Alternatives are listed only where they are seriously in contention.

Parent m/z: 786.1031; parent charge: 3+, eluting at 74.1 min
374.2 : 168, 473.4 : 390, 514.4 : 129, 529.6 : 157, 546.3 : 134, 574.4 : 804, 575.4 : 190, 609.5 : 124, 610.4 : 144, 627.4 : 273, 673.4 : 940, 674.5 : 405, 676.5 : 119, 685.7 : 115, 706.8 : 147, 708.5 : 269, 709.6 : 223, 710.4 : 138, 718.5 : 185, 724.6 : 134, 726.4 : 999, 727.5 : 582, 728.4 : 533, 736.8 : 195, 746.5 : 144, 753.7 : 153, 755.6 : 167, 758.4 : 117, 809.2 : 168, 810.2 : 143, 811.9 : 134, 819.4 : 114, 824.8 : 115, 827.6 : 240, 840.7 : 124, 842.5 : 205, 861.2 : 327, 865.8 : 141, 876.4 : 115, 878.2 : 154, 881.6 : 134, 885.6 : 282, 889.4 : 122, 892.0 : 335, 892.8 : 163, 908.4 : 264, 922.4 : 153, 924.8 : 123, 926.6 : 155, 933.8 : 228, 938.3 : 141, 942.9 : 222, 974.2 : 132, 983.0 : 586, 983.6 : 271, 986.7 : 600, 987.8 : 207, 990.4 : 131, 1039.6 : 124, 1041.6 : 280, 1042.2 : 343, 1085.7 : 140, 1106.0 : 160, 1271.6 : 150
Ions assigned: -
Sequence: not identified

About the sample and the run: Proteins were proteolysed with trypsin. MS2 resolution: low (0.5 m/z tolerance).